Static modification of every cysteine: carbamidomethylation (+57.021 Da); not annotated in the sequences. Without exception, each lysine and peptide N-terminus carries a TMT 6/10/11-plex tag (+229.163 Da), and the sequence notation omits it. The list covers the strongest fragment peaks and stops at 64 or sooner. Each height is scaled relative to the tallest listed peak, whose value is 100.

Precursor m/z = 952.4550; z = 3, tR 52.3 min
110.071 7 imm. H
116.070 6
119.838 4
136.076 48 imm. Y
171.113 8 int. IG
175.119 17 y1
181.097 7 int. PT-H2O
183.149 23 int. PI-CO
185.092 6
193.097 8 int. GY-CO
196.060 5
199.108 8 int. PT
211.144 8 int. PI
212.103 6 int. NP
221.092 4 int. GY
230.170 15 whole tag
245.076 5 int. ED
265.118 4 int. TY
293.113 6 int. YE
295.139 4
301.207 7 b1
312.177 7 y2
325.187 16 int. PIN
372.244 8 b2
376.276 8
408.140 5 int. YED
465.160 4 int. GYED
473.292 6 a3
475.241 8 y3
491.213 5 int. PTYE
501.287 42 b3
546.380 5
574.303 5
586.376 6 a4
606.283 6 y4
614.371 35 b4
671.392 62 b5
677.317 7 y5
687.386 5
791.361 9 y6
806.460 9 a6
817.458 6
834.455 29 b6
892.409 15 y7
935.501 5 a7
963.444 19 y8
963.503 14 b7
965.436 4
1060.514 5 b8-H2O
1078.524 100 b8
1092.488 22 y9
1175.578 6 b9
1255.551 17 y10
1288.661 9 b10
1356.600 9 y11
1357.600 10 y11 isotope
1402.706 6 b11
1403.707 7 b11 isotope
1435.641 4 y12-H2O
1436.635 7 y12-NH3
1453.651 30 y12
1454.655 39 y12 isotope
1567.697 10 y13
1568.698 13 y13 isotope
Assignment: AAEIGYEDPINPTYEATNAMYHR
ID confidence: 99%
Mods: only the fixed ones; Monoisotopic mass: 2854.3435 Da; Mass error: -0.1 ppm; Explained intensity: 93%; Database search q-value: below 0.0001; Protein match: Proline dehydrogenase 1, mitochondrial (Prodh, Q9WU79); Residues: 453-475; Protein's organism: Mus musculus; Order not fixed by the main ion series: none

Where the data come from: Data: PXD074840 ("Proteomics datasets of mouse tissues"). The sample material stems from Mus musculus. The sample: strain: C57BL/6N; sex: male and female mixed in TMT set. For digestion, trypsin was used. The spectra come from Orbitrap Exploris 240, and fragmentation was by HCD.